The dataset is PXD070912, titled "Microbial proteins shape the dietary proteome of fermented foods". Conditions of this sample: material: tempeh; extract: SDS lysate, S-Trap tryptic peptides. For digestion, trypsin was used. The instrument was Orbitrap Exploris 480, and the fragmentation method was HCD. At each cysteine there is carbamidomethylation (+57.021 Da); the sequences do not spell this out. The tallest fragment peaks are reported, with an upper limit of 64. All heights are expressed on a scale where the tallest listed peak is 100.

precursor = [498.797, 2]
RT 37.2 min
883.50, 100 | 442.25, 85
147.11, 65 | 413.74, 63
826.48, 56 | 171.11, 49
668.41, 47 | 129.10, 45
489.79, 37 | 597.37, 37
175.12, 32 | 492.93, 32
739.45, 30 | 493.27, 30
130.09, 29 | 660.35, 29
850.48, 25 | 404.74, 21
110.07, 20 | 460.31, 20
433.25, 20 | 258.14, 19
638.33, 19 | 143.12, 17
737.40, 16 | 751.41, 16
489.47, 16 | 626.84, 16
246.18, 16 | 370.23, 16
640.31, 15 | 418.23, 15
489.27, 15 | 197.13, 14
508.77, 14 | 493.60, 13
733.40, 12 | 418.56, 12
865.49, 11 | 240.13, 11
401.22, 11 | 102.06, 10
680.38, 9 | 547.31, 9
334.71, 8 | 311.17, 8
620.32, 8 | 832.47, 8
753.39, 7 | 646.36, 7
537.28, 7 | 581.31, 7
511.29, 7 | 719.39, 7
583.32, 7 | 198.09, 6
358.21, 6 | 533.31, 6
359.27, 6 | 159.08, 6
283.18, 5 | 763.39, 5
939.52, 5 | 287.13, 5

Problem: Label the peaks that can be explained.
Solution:
- 147.11: y_1
- 246.18: y_2
- 359.27: y_3
- 460.31: y_4
- 597.37: y_5
- 668.41: y_6
- 334.71: y_6(2+)
- 739.45: y_7
- 370.23: y_7(2+)
- 826.48: y_8
- 413.74: y_8(2+)
- 883.50: y_9
- 442.25: y_9(2+)
- 171.11: b_2
- 258.14: b_3
- 537.28: b_6
- 638.33: b_7
- 751.41: b_8
- 850.48: b_9
- 129.10: y_1-H2O
- 130.09: y_1-NH3
- 404.74: y_8-H2O(2+)
- 865.49: y_9-H2O
- 433.25: y_9-H2O(2+)
- 240.13: b_3-H2O
- 311.17: b_4-H2O
- 620.32: b_7-H2O
- 733.40: b_8-H2O
- 832.47: b_9-H2O
- 143.12: a_2
- 489.79: p-H2O(2+)
- 159.08: int. SA
- 287.13: int. GSAA
- 110.07: imm(H)

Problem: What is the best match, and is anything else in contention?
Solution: LGSAAHTLVK
Certainty: 99%
Also possible: none

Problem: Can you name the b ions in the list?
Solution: b2, b3, b6, b7, b8 and b9.

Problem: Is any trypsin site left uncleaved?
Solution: None.

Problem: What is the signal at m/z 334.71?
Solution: Peak at m/z 334.71, assigned y_6(2+): the last 6 residues (AHTLVK), charge 2+.

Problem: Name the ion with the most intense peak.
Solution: m/z 883.50 is y_9: the last 9 residues (GSAAHTLVK), charge 1+.